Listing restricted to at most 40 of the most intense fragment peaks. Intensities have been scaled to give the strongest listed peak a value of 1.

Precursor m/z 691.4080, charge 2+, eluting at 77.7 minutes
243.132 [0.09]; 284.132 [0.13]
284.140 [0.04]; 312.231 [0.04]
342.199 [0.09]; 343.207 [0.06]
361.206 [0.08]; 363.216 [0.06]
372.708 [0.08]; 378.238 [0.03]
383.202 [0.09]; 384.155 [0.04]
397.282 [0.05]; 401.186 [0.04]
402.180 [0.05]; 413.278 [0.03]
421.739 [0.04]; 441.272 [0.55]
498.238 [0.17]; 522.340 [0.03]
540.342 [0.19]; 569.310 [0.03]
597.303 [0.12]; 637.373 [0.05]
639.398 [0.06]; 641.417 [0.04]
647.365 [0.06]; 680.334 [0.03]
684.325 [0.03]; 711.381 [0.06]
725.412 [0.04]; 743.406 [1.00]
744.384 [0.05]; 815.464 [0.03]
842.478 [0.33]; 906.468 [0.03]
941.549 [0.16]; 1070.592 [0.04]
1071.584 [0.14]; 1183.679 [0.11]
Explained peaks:
361.206 y3
743.406 y6
842.478 y7
421.739 y7^2
941.549 y8
1070.592 y9
1183.679 y10
312.231 b3
441.272 b4
540.342 b5
639.398 b6
725.412 y6-H2O
413.278 a4
284.140 internal-PW
498.238 internal-PWVD
597.303 internal-PWVDV
Shortlist:
1. VVLEVVPWVDVK, confident
Modified residues: none | Monoisotopic mass: 1380.8017 Da | Matched intensity: 69% | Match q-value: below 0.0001 | Protein match: Uncharacterized protein (SAMN05444388_11568, A0A1M5V0J2) | Precursor neutral mass: 1380.801 Da

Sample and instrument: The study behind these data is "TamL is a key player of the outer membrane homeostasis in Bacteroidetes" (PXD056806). This sample is of Flavobacterium johnsoniae origin. Sample details: medium: CYE medium. The protein sample was treated with trypsin for digestion. MS used: timsTOF Pro.